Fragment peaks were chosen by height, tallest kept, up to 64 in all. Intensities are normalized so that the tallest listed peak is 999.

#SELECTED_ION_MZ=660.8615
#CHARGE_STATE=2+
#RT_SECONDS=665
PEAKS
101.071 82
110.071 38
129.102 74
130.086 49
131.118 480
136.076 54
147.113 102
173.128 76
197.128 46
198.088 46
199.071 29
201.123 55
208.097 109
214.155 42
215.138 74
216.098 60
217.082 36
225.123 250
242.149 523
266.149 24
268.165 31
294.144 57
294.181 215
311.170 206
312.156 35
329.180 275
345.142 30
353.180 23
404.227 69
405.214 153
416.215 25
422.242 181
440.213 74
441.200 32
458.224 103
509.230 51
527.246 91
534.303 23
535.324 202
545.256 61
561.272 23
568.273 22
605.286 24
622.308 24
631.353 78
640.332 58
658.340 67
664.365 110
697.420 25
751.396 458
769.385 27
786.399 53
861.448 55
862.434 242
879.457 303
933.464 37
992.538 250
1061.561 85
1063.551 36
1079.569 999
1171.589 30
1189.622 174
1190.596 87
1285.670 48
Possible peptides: {"LQSLQSELQFK": "99%"}
PTMs: none
Monoisotopic mass: 1319.7085 Da
Explained intensity: 77%
Cleavages seen: 9 of 10
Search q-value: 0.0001
Neutral mass: 1319.708 Da
Order not fixed by the main ion series: L1-Q2
Fragment annotation:
m/z 1079.569: y9
m/z 242.149: b2
m/z 751.396: y6
m/z 879.457: y7
m/z 329.180: b3
m/z 225.123: b2-NH3
m/z 992.538: y8
m/z 862.434: y7-NH3
m/z 294.181: y2
m/z 311.170: b3-H2O
m/z 535.324: y4
m/z 422.242: y3
m/z 1189.622: y10-H2O
m/z 405.214: y3-NH3
m/z 664.365: y5
m/z 458.224: LQSE internal
m/z 147.113: y1
m/z 1190.596: y10-NH3
m/z 1061.561: y9-H2O
m/z 101.071: Q immonium
m/z 173.128: SL-CO internal
m/z 129.102: y1-H2O
m/z 404.227: y3-H2O
m/z 216.098: QS internal
m/z 640.332: b6-NH3
m/z 201.123: SL internal
m/z 861.448: y7-H2O
m/z 786.399: b7
m/z 130.086: y1-NH3
m/z 198.088: QS-H2O internal
m/z 214.155: a2
m/z 217.082: SE internal
m/z 312.156: b3-NH3
m/z 345.142: QSE internal
m/z 199.071: SE-H2O internal
m/z 416.215: SLQS internal

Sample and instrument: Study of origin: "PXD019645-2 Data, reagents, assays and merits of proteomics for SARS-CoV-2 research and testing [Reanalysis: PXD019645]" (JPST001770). Cell line proteomes, deep-scale with peptide fractionation; LC-MS/MS on an Orbitrap Fusion Lumos; reanalysed with MaxQuant. The digestion used trypsin. Measurements were performed with Orbitrap Fusion Lumos as the instrument.